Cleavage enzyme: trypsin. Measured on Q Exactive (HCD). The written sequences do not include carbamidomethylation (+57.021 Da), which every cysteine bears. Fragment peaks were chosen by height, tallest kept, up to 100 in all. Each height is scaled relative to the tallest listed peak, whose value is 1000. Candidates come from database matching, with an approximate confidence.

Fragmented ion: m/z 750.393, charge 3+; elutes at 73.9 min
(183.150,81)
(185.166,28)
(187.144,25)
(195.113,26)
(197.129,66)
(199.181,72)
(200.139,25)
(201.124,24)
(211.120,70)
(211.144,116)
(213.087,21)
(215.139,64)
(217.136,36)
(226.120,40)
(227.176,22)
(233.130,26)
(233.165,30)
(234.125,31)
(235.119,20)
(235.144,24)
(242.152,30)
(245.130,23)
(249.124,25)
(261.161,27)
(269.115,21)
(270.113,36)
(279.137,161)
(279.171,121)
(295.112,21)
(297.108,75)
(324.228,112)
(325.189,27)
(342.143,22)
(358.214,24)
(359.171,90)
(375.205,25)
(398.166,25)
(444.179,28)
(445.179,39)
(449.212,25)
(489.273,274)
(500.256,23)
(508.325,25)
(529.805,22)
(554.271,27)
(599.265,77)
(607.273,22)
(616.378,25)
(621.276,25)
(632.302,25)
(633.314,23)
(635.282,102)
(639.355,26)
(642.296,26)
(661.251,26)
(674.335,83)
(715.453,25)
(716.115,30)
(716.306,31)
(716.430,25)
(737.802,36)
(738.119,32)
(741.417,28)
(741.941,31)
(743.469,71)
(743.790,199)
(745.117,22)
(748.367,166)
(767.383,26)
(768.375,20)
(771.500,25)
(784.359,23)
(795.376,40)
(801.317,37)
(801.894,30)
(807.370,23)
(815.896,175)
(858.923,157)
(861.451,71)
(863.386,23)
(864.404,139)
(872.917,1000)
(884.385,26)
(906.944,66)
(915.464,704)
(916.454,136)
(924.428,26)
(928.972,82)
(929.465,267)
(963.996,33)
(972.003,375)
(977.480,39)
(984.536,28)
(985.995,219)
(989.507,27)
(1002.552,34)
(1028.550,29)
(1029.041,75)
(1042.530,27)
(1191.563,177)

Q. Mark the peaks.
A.
279.17,y2 +LF
529.81,y9^2
449.21,b3 +RYE
635.28,b5 +GE
748.37,b6 +I
861.45,b7 +I
989.51,b8 +Q
1191.56,b10 +SD
674.34,b11^2 +R
815.90,b14^2 +PGE
872.92,b15^2 +N
929.47,b16^2 +I
986.00,b17^2 +L
1042.53,b18^2 +L
261.16,y2-H2O
807.37,b14-NH3^2
864.40,b15-NH3^2
977.48,b17-NH3^2
359.17,internal-SDR
398.17,internal-PGEN

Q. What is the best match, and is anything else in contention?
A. RYEGEIIQSDRPGENILLF
ID confidence: confident, 99%

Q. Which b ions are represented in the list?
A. b3, b5, b6, b7, b8, b10, b11, b14, b15, b16, b17 and b18.